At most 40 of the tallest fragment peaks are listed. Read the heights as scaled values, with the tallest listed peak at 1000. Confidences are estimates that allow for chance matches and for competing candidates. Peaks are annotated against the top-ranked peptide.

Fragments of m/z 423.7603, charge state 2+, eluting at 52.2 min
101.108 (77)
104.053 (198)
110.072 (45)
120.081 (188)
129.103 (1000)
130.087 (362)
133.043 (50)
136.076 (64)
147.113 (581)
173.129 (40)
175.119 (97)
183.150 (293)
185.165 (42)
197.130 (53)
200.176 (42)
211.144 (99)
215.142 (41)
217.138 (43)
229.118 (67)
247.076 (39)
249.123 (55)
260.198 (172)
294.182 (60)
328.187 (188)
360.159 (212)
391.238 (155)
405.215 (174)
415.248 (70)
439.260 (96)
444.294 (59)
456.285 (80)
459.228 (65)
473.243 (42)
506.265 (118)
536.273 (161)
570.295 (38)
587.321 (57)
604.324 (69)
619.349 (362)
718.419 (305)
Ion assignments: 101.11 [a_1+] | 104.05 [imm(M)] | 129.10 [y_1-H2O+] | 130.09 [y_1-NH3+] | 147.11 [y_1+] | 200.18 [a_2+] | 211.14 [b_2-NH3+] | 229.12 [internal-LD] | 247.08 [internal-DM] | 260.20 [y_2+] | 328.19 [internal-VLD] | 360.16 [internal-LDM] | 391.24 [y_3+] | 415.25 [p-NH3++] | 439.26 [b_4-NH3+] | 456.29 [b_4+] | 459.23 [internal-VLDM] | 473.24 [internal-LDML] | 506.27 [y_4+] | 570.30 [b_5-NH3+] | 587.32 [b_5+] | 619.35 [y_5+] | 718.42 [y_6+]
ID: KVLDMLK (prob. 99%)
Mass error: +1.9 ppm
Cleavages seen: 6 of 6
Protein match: Endoplasmin-like protein (101743498, H9U396)
Taxon: Bombyx mori

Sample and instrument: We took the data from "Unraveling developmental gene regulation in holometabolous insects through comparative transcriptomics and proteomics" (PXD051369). The origin of the sample is Bombyx mori. The sample: material: whole animal; time: pupa, day 3 post-pupation; stage: pupa. The protease used was trypsin. Fragment spectra were generated by HCD and measured on Orbitrap Exploris 480.